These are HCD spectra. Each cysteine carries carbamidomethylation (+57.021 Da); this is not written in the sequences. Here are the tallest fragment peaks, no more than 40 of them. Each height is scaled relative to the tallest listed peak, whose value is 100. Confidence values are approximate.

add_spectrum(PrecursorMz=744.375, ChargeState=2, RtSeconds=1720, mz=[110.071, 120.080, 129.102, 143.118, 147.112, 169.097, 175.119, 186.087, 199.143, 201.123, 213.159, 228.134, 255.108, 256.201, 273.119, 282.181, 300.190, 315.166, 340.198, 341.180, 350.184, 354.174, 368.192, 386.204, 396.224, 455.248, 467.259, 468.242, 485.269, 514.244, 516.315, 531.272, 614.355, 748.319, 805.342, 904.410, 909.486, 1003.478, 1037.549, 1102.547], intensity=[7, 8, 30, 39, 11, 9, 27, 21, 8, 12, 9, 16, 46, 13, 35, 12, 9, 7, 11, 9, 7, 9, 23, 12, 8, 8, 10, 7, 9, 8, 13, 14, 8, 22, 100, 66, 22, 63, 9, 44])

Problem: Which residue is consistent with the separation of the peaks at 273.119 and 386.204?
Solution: The match is leucine or isoleucine (L/I): gap 113.085, residue mass 113.084.

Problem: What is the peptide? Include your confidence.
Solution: ANSIVVVGGCPVCR (confidence 99%)

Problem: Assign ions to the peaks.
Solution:
y(1): 175.119
b(2): 186.087
internal-VV: 199.143
internal-SI: 201.123
internal-IV: 213.159
b(3)-H2O: 255.108
b(3): 273.119
internal-SIV-H2O: 282.181
internal-SIV: 300.190
internal-NSI: 315.166
b(4)-H2O: 368.192
b(4): 386.204
b(5)-H2O: 467.259
b(5)-NH3: 468.242
b(5): 485.269
y(4)-NH3: 514.244
y(4): 531.272
y(6): 748.319
y(7): 805.342
y(8): 904.410
y(9): 1003.478
y(10): 1102.547

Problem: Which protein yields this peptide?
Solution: Membrane protein BRI3 (BRI3, O95415), residues 69 to 82.

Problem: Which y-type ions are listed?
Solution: y1, y4, y6, y7, y8, y9 and y10.

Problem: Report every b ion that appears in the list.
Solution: b2, b3, b4 and b5.

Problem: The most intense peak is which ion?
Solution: At m/z 805.342 the ion is y(7), which denotes the last 7 residues (GGCPVCR), charge 1+.